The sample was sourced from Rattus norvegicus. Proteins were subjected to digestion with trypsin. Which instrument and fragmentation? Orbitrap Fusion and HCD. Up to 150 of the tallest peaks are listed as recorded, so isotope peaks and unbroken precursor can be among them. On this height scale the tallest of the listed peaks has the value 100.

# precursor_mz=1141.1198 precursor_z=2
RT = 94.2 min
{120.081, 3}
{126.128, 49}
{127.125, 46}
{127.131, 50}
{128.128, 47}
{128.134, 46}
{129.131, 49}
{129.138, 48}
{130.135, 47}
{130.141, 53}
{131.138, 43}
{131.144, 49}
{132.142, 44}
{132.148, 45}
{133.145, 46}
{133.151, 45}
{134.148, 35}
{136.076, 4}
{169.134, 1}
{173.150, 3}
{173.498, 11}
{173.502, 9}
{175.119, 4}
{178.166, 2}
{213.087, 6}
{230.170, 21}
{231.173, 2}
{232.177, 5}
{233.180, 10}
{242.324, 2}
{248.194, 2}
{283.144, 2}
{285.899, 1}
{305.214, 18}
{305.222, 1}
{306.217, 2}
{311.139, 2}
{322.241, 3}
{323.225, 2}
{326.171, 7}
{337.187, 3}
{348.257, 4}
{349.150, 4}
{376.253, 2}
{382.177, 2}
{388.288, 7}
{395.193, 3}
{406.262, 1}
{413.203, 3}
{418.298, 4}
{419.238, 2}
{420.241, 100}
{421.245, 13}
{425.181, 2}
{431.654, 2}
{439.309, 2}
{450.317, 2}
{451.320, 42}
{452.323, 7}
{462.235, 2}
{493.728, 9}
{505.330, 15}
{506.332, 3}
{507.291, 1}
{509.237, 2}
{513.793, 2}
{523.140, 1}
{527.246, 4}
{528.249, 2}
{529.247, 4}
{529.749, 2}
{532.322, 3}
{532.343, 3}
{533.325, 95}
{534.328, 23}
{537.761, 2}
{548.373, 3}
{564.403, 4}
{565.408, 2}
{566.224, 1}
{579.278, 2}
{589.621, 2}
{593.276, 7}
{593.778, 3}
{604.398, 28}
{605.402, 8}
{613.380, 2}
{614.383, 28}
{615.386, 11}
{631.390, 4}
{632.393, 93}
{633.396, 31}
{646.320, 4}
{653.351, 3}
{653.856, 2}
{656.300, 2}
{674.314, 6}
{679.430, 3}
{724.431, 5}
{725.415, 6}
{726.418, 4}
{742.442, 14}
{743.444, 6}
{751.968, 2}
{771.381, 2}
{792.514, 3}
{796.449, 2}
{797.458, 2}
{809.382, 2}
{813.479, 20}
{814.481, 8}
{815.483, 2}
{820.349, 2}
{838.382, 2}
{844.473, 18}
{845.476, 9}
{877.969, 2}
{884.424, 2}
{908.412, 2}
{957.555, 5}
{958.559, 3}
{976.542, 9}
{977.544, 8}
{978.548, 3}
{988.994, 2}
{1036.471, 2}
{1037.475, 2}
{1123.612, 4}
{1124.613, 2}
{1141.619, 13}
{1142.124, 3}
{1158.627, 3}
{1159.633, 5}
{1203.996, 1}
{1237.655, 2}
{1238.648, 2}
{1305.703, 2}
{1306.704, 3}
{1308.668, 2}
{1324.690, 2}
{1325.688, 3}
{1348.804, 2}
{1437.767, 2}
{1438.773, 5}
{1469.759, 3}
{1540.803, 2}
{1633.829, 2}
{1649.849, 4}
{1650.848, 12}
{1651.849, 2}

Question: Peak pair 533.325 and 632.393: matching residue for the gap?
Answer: The gap is 99.068, which matches valine (V), residue mass 99.068.

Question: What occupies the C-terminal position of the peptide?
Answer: Lysine (K).

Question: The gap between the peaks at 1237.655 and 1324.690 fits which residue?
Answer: The separation is 87.035, consistent with serine (S) at residue mass 87.032.

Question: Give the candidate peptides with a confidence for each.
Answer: [+304.2071]-DLVPDLSNFYAQYK[+304.2071] 99%

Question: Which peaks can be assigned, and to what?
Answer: 120.081 = Imm-F, 126.128 = tag reporter, 127.125 = tag reporter, 127.131 = tag reporter, 128.128 = tag reporter, 128.134 = tag reporter, 129.131 = tag reporter, 129.138 = tag reporter, 130.135 = tag reporter, 130.141 = tag reporter, 131.138 = tag reporter, 131.144 = tag reporter, 132.142 = tag reporter, 132.148 = tag reporter, 133.145 = tag reporter, 133.151 = tag reporter, 134.148 = tag reporter, 136.076 = Imm-Y, 213.087 = internal PD, 283.144 = internal FY-CO, 305.214 = intact tag, 306.217 = intact tag isotope, 311.139 = internal FY, 326.171 = internal PDL, 349.150 = internal SNF, 382.177 = internal FYA, 413.203 = internal PDLS, 420.241 = b1, 421.245 = b1 isotope, 425.181 = internal NFY, 451.320 = y1, 452.323 = y1 isotope, 462.235 = internal LSNF, 505.330 = a2, 506.332 = a2 isotope, 527.246 = internal PDLSN, 528.249 = internal PDLSN isotope, 533.325 = b2, 534.328 = b2 isotope, 604.398 = a3, 605.402 = a3 isotope, 614.383 = y2, 615.386 = y2 isotope, 632.393 = b3, 633.396 = b3 isotope, 674.314 = internal PDLSNF, 724.431 = y3-H2O, 725.415 = y3-NH3, 726.418 = y3-NH3 isotope, 742.442 = y3, 743.444 = y3 isotope, 796.449 = y4-NH3, 797.458 = y4-NH3 isotope, 813.479 = y4, 814.481 = y4 isotope, 815.483 = y4 2nd isotope, 844.473 = b5, 845.476 = b5 isotope, 957.555 = b6, 958.559 = b6 isotope, 976.542 = y5, 977.544 = y5 isotope, 978.548 = y5 2nd isotope, 1123.612 = y6, 1124.613 = y6 isotope, 1158.627 = b8, 1237.655 = y7, 1238.648 = y7 isotope, 1305.703 = b9, 1306.704 = b9 isotope, 1324.690 = y8, 1325.688 = y8 isotope, 1437.767 = y9, 1649.849 = y11

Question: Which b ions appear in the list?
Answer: b1, b2, b3, b5, b6, b8 and b9.

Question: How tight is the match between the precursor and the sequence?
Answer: The error is -1.6 ppm relative to the theoretical m/z of 1141.1216.

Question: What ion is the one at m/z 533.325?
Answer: At m/z 533.325: b2, corresponding to the first 2 residues (DL), charge 1+.

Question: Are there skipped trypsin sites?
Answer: There are none.